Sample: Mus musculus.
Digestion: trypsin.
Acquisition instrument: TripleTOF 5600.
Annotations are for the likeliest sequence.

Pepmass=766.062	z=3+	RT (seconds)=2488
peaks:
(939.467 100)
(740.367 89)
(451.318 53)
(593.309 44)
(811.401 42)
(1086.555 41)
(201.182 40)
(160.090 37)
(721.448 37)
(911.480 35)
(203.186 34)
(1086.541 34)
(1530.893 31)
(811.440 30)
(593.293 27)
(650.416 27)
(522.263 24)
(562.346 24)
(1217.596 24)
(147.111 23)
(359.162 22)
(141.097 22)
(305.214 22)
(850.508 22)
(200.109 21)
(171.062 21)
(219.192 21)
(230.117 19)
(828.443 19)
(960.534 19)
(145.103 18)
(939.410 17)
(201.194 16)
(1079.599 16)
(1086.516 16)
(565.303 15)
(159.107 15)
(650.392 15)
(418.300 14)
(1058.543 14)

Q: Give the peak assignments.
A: 939.467 -> b6, 740.367 -> b4, 451.318 -> y1, 593.309 -> b3, 811.401 -> b5, 721.448 -> y4, 1086.541 -> b7, 650.416 -> y3, 522.263 -> b2, 562.346 -> y2-NH3, 1217.596 -> b8, 305.214 -> cleaved tag, 850.508 -> y5, 960.534 -> y6-H2O, 1079.599 -> y7, 565.303 -> a3, 1058.543 -> a7

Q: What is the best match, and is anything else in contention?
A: [iTRAQ8plex]-GC[Carbamidomethyl]AFAQFMTQEAAQK[iTRAQ8plex]
Reliability: 0.99

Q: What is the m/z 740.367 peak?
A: At m/z 740.367 the ion is b4, which denotes the first 4 residues (GCAF), charge 1+.